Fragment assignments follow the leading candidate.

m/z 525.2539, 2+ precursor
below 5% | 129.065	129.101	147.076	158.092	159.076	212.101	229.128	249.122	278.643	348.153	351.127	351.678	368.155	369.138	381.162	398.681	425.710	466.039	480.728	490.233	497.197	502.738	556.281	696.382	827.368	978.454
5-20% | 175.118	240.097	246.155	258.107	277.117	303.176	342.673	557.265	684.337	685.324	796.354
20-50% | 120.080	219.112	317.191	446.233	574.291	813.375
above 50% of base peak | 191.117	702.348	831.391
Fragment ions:
| m/z | ion |
|---|---|
| 175.118 | y1 |
| 246.155 | y2 |
| 317.191 | y3 |
| 446.233 | y4 |
| 574.291 | y5 |
| 702.348 | y6 |
| 351.678 | y6^2 |
| 831.391 | y7 |
| 978.454 | y8 |
| 219.112 | b2 |
| 348.153 | b3 |
| 158.092 | y1-NH3 |
| 229.128 | y2-NH3 |
| 556.281 | y5-H2O |
| 557.265 | y5-NH3 |
| 278.643 | y5-H2O^2 |
| 684.337 | y6-H2O |
| 685.324 | y6-NH3 |
| 342.673 | y6-H2O^2 |
| 813.375 | y7-H2O |
| 480.728 | y8-H2O^2 |
| 191.117 | a2 |
| 240.097 | EQ-H2O internal |
| 249.122 | FE-CO internal |
| 258.107 | EQ internal |
| 277.117 | FE internal |
| 120.080 | immonium F |
Best hit: AFEQQEAAR [99%]
Chemical formula: C44H68N14O16
Mass error: -0.5 ppm

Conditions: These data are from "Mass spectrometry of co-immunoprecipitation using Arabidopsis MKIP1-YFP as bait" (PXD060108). The material is from Arabidopsis thaliana. Conditions of this sample: strain: Col-0; extract: anti-YFP co-immunoprecipitate. Digest: trypsin. Measured on Q Exactive. These are deconvoluted peaks, so an ion of higher charge, the precursor included, can appear at its 1+ m/z.